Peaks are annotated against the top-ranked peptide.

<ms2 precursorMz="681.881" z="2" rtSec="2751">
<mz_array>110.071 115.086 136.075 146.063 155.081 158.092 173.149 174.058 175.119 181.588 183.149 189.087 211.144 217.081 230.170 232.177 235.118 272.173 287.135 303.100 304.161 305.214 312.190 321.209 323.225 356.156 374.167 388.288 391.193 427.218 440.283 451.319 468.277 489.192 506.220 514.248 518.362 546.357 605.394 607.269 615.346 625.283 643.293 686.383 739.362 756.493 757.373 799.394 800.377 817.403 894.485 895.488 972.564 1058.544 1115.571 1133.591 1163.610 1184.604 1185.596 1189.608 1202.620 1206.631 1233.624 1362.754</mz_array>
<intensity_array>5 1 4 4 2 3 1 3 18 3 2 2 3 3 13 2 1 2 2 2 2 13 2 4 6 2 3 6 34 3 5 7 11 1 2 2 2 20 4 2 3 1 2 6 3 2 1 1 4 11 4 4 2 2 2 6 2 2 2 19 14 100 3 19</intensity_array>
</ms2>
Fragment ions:
m/z 391.193: y3
m/z 546.357: b2
m/z 1362.754: precursor
m/z 175.119: y1
m/z 305.214: tag ion
m/z 817.403: y7
m/z 800.377: y7-NH3
m/z 427.218: int. PLTD
m/z 374.167: y3-NH3
m/z 158.092: y1-NH3
m/z 304.161: y2
m/z 643.293: int. PLTDSE
m/z 607.269: y5
m/z 518.362: a2
m/z 756.493: b4
m/z 506.220: y4
m/z 514.248: int. PLTDS
m/z 312.190: int. PLT
m/z 287.135: y2-NH3
m/z 972.564: b6
m/z 489.192: y4-NH3
m/z 799.394: y7-H2O
Top hit: [Acetyl]-AK[TMTpro]PLTDSER [secure]
Modified residues: acetylation on the N-terminus and a TMTpro tag on K2
Explained intensity: 35%
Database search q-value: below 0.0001
Protein match: Glycogen phosphorylase, brain form (Pygb, Q8CI94)
Observed mass: 1361.747 Da
Order taken from the database: A1-K2, P3-L4

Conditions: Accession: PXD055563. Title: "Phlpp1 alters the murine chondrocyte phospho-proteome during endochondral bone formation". The biological material was derived from Mus musculus. Conditions of this sample: material: chondrocytes; extract: total protein (unenriched); fraction: 05. Proteins were subjected to digestion with trypsin. Spectra from Orbitrap Fusion Lumos.